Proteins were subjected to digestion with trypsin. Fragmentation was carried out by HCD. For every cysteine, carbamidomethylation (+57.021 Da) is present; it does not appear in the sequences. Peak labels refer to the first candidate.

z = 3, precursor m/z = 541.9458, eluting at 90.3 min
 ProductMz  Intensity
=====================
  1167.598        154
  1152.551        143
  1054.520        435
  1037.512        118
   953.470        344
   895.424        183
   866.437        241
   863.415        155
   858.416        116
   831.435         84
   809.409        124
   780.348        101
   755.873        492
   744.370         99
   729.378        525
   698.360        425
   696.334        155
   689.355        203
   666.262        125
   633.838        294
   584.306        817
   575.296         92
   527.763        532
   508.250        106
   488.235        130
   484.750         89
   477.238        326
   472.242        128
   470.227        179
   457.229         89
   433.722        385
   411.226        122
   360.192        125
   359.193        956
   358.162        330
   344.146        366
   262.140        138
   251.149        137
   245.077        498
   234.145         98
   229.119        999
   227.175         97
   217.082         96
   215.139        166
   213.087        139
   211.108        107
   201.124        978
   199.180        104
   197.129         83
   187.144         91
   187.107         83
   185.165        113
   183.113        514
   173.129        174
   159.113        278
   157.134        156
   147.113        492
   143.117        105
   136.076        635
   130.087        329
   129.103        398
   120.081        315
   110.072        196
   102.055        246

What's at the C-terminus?
Lysine [K].

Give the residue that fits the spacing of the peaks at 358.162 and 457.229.
The residue matching the gap of 99.067 is valine (V), residue mass 99.068.

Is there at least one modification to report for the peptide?
No modifications to list.

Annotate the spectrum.
mz,ion
147.11,y1
262.14,y2
359.19,y3
488.24,y4
729.38,y7
866.44,y8
433.72,y8++
953.47,y9
477.24,y9++
1054.52,y10
527.76,y10++
1167.60,y11
584.31,y11++
633.84,y12++
698.36,y13++
755.87,y14++
229.12,b2
358.16,b3
457.23,b4
129.10,y1-H2O
130.09,y1-NH3
470.23,y4-H2O
575.30,y11-H2O++
689.36,y13-H2O++
211.11,b2-H2O
201.12,a2
187.14,int(IT-CO)
197.13,int(IT-H2O)
213.09,int(PD)
215.14,int(IT)
217.08,int(DE-CO)
245.08,int(DE)
344.15,int(DEV)
411.23,int(AIEP)
102.06,imm(E)
110.07,imm(H)

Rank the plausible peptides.
LDEVITSHGAIEPDK
Conf.: 99%